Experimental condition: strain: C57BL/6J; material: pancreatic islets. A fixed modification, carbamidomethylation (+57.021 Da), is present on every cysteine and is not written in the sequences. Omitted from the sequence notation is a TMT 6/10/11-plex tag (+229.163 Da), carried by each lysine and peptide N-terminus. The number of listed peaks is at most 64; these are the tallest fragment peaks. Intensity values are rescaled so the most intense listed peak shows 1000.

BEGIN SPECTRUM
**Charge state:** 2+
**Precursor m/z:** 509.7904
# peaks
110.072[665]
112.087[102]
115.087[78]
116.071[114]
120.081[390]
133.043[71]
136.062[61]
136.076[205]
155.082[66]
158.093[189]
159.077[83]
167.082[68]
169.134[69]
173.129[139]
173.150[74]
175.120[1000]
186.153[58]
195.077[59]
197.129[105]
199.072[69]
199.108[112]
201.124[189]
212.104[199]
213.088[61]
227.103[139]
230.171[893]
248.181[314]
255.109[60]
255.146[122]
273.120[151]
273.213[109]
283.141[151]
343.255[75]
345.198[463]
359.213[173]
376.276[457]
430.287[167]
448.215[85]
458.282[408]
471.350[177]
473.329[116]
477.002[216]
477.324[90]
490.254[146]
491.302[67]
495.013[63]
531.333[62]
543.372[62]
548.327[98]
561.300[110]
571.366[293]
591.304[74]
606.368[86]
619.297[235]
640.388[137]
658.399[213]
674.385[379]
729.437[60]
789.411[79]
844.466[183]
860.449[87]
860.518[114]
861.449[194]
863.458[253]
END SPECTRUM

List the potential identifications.
DLLSQ[+0.9840]GR (0.85); EVLGTDR (0.10)

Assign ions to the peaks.
175.12: y1, 448.22: y4, 561.30: y5, 674.39: y6, 345.20: b1, 458.28: b2, 571.37: b3, 658.40: b4, 844.47: b6, 158.09: y1-17, 640.39: b4-18, 430.29: a2, 543.37: a3, 112.09: R-17 immonium, 230.17: intact tag

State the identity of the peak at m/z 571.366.
The ion b3 gives the peak at m/z 571.366; it corresponds to the first 3 residues (DLL), charge 1+.